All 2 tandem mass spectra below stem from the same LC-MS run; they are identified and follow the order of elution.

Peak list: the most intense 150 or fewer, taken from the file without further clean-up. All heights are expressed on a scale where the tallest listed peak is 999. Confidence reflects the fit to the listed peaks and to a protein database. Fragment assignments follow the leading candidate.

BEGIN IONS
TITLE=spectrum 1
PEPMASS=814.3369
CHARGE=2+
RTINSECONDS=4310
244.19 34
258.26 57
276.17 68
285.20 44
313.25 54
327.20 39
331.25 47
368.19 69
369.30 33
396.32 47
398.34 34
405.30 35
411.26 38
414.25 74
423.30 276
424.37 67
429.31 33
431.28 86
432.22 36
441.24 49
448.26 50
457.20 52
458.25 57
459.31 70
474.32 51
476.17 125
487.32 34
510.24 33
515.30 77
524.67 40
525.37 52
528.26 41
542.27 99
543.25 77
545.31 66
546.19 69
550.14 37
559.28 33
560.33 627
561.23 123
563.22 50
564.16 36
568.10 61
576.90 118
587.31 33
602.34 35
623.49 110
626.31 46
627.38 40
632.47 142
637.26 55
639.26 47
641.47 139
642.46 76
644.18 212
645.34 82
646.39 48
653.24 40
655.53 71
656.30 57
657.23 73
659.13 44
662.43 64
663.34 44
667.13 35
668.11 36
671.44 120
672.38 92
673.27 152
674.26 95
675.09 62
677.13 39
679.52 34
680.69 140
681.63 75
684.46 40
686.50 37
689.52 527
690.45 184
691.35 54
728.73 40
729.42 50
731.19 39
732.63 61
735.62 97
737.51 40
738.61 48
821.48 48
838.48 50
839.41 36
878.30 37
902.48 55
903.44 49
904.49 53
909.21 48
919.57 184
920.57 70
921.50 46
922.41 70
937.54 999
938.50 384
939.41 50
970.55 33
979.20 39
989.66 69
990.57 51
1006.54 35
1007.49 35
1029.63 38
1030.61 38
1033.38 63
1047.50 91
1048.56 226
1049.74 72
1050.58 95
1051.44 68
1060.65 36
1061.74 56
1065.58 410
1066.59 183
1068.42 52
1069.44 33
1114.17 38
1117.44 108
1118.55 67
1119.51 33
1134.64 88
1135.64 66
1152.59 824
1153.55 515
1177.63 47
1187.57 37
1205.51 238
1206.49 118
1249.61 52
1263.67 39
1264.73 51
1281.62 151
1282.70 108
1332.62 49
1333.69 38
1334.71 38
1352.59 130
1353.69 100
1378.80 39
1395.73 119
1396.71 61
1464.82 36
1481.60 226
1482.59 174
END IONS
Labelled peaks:
* 276.17 = y2 +EK
* 423.30 = y3 +F
* 560.33 = y4 +H
* 689.52 = y5 +E
* 937.54 = y7 +FT
* 1065.58 = y8 +Q
* 1152.59 = y9 +S
* 576.90 = y9++
* 1281.62 = y10 +E
* 641.47 = y10++
* 476.17 = b4
* 563.22 = b5 +S
* 1068.42 = b9
* 1205.51 = b10 +H
* 1352.59 = b11 +F
* 1481.60 = b12 +E
* 405.30 = y3-H2O
* 542.27 = y4-H2O
* 671.44 = y5-H2O
* 919.57 = y7-H2O
* 1047.50 = y8-H2O
* 1048.56 = y8-NH3
* 1134.64 = y9-H2O
* 1263.67 = y10-H2O
* 632.47 = y10-H2O++
* 458.25 = b4-H2O
* 545.31 = b5-H2O
* 546.19 = b5-NH3
* 673.27 = b6-H2O
* 922.41 = b8-NH3
* 1187.57 = b10-H2O
* 448.26 = a4
* 424.37 = y3 isotope
* 561.23 = y4 isotope
* 690.45 = y5 isotope
* 920.57 = y7-H2O isotope
* 938.50 = y7 isotope
* 1049.74 = y8-NH3 isotope
* 1066.59 = y8 isotope
* 1069.44 = b9 isotope
* 1153.55 = y9 isotope
* 1206.49 = b10 isotope
* 1282.70 = y10 isotope
* 1353.69 = b11 isotope
* 1482.59 = b12 isotope
Interpretation: AC(+57.02)N(+0.98)ESQFTEHFEK
Reliability: good, 95%

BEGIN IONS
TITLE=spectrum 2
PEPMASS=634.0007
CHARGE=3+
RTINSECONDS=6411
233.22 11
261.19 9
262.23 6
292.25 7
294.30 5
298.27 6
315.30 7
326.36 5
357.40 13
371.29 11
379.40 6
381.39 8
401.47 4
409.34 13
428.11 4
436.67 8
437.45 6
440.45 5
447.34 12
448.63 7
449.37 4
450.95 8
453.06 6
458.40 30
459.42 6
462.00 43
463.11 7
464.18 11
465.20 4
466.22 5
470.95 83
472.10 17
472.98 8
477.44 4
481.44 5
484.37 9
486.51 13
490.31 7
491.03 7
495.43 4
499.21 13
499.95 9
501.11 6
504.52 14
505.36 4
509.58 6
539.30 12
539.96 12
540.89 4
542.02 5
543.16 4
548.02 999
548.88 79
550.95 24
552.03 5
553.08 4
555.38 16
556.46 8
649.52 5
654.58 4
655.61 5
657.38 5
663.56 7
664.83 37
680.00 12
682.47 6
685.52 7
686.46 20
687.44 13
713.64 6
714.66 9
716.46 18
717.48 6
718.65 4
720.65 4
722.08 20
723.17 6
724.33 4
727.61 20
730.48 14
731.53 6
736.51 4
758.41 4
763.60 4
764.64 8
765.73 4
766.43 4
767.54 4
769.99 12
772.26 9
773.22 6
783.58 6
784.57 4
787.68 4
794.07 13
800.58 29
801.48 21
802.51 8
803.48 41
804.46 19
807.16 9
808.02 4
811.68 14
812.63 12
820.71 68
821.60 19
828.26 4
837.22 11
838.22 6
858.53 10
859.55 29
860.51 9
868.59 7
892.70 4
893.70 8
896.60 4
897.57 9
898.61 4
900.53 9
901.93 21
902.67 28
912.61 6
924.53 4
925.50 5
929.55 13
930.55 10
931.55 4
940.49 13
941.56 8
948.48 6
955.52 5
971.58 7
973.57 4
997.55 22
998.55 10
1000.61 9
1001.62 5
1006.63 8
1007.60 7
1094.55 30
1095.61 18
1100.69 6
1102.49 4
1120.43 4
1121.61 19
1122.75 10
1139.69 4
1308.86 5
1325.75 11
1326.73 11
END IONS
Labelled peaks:
* 458.40 = y4
* 686.46 = y6 +LD
* 800.58 = y7 +N
* 820.71 = y14++
* 901.93 = y15++ +Y
* 664.83 = b11++
* 722.08 = b12++ +D
* 459.42 = y4 isotope
Interpretation: PYWKPEVAENLDTPLK
Reliability: good, 90%

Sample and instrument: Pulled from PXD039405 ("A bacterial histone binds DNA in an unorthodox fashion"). Conditions of this sample: organism: Bdellovibrio bacteriovorus; material: cells; extract: sucrose gradient top fraction (soluble cytosolic proteins); method: LTQ Orbitrap Velos, CID, 120 min stepped gradient. Digestion of the proteins employed trypsin. The data were collected using CID fragmentation. Fragments were measured at unit resolution, so match them within 0.5 m/z.